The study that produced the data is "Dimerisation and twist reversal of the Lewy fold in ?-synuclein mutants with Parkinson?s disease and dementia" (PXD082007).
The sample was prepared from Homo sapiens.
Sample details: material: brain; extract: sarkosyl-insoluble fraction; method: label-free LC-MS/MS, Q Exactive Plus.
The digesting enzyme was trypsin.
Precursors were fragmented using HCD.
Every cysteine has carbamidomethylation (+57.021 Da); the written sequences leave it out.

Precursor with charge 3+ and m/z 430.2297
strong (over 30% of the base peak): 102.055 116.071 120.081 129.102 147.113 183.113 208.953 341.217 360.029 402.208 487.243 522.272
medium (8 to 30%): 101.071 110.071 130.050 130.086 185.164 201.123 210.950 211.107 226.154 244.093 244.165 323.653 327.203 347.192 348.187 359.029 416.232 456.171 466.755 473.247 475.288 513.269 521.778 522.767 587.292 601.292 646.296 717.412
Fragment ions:
| m/z | ion |
|---|---|
| 147.113 | y1 +K |
| 347.192 | y3 +AE |
| 475.288 | y4 +K |
| 717.412 | y6 +EL |
| 416.232 | y7^2 +N |
| 466.755 | y8^2 +T |
| 129.102 | y1-H2O |
| 130.086 | y1-NH3 |
| 521.778 | y9-H2O^2 |
| 522.272 | y9-NH3^2 |
| 211.107 | b2-H2O |
| 102.055 | a1 |
| 201.123 | a2 |
| 101.071 | imm(Q) |
First choice: EVQTNELKAEK, very strong
Mods: none
Chemical formula: C54H93N15O21
Theoretical neutral mass: 1287.6670 Da
Error: +0.2 ppm
Bonds covered: 6 of 10
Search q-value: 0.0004
Source protein: Band 4.1-like protein 2 (EPB41L2, O43491)
Protein positions: 196-206
Neutral mass: 1287.667 Da
Residues whose order the peaks leave open: E1-Q3, E6-L7, A9-E10